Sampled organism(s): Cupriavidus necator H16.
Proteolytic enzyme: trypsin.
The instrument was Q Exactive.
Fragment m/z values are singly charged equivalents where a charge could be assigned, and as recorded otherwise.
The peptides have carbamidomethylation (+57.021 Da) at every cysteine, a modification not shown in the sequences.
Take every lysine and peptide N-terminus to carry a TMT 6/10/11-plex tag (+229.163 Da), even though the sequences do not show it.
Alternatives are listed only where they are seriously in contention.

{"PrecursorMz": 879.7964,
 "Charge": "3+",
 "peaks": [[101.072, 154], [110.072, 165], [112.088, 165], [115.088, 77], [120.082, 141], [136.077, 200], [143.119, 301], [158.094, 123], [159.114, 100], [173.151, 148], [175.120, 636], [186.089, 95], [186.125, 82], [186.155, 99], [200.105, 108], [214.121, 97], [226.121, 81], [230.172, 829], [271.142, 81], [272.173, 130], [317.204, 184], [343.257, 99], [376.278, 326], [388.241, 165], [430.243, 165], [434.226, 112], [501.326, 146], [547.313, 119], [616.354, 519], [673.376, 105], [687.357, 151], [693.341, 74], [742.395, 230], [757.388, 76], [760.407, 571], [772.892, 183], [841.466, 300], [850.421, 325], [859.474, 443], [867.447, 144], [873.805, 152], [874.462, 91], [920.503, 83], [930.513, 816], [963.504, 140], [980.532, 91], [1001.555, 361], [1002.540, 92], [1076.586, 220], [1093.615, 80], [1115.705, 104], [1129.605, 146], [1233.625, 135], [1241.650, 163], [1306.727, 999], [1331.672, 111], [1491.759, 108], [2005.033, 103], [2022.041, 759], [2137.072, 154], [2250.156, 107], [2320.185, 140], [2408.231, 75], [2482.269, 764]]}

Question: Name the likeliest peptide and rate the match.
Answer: SALDGSVAAQSDNVLIYATSNRR (almost certain, 99%)

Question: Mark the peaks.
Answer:
Imm-Q 101.072
Imm-R-NH3 112.088
Imm-Y 136.077
y1-NH3 158.094
y1 175.120
NV-CO internal 186.125
AQ internal 200.105
NV internal 214.121
tag ion 230.172
AAQ internal 271.142
b1 317.204
b2 388.241
y7++ 434.226
b3 501.326
y9++ 547.313
b4 616.354
b5 673.376
y6-NH3 687.357
b6-H2O 742.395
b6 760.407
b7-H2O 841.466
y7-NH3 850.421
b7 859.474
y7 867.447
parent-H2O+++ 873.805
b8 930.513
y8-NH3 963.504
y8 980.532
b9 1001.555
y9-NH3 1076.586
y9 1093.615
b10 1129.605
y11 1306.727
b12 1331.672
y13-NH3 1491.759
y19 2022.041
y20 2137.072
y21 2250.156

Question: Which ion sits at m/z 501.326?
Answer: At m/z 501.326: b3, corresponding to the first 3 residues (SAL), charge 1+.

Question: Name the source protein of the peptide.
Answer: ATP-binding protein (H16_A3262, Q0K6N5), residues 163 to 185.